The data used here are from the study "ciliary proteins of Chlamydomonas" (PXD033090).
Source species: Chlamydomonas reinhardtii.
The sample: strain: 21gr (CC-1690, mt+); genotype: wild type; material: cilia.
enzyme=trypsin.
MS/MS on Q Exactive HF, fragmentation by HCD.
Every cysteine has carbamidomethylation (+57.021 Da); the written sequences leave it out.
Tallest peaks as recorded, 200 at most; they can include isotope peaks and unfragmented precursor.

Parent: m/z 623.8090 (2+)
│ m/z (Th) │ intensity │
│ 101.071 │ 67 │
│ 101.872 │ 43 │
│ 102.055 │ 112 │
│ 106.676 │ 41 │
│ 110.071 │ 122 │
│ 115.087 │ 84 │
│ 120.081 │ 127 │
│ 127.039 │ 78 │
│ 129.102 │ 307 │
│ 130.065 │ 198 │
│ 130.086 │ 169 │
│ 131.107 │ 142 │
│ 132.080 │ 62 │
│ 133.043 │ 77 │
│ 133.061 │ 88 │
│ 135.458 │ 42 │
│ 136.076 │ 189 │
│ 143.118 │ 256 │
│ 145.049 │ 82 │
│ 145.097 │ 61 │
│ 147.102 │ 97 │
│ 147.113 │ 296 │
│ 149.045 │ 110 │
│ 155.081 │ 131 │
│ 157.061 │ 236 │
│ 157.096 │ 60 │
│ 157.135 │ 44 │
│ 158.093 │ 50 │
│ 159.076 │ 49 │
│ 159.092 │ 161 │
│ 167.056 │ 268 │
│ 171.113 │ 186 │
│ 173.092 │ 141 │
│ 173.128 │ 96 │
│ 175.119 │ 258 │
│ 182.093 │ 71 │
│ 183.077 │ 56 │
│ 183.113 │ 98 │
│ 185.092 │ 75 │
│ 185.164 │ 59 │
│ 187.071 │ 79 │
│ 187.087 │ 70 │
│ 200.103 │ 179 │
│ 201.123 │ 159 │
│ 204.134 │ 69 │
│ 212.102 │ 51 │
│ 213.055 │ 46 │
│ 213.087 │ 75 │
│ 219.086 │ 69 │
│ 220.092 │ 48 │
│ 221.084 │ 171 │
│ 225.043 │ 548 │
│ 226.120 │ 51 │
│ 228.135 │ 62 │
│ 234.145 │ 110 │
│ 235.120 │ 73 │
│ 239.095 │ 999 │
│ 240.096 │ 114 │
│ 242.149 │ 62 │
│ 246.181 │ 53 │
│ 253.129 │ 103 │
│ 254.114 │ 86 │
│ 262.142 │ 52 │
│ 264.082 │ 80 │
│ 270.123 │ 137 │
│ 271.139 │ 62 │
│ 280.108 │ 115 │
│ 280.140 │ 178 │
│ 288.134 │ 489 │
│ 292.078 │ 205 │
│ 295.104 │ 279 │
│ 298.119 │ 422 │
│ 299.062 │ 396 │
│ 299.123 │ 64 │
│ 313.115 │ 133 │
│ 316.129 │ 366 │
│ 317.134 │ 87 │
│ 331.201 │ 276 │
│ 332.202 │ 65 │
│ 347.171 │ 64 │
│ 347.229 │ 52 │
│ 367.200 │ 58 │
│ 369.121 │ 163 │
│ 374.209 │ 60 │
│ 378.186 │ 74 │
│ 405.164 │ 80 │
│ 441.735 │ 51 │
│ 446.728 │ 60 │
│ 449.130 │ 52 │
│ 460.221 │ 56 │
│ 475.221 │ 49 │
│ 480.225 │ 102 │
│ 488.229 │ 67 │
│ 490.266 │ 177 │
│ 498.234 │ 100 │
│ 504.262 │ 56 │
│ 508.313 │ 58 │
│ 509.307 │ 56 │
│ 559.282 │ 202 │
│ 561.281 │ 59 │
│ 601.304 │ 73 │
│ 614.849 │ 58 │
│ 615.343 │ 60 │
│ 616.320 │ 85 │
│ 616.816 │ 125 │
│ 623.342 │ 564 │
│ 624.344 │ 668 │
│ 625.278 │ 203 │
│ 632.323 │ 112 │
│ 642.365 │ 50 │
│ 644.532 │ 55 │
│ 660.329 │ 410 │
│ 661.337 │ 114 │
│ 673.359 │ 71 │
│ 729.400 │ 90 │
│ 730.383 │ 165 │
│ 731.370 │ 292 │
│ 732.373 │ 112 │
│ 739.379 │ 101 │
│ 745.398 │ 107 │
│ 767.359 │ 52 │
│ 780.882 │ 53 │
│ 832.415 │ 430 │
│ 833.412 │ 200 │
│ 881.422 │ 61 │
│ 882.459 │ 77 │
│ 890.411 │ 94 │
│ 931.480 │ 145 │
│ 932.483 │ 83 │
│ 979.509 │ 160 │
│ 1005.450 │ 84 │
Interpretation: EWVTATGGNPSK (confidence 99%)
Elemental formula: C54H83N15O19
Explained intensity: 29%
Source protein: AAA+ ATPase domain-containing protein (CHLRE_14g627576v5, A0A2K3CYE9)
Organism: Chlamydomonas reinhardtii
Precursor neutral mass: 1245.603 Da
Assigned peaks: 147.113 (y1), 234.145 (y2), 331.201 (y3), 559.282 (y6), 280.140 (y6^2+), 660.329 (y7), 731.370 (y8), 832.415 (y9), 931.480 (y10), 316.129 (b2), 129.102 (y1-H2O), 130.086 (y1-NH3), 271.139 (y6-H2O^2+), 298.119 (b2-H2O), 498.234 (b4-H2O), 102.055 (a1), 288.134 (a2), 159.092 (imm. W), 299.123 (b2-H2O iso1), 317.134 (b2 iso1), 332.202 (y3 iso1), 661.337 (y7 iso1), 732.373 (y8 iso1), 833.412 (y9 iso1), 932.483 (y10 iso1)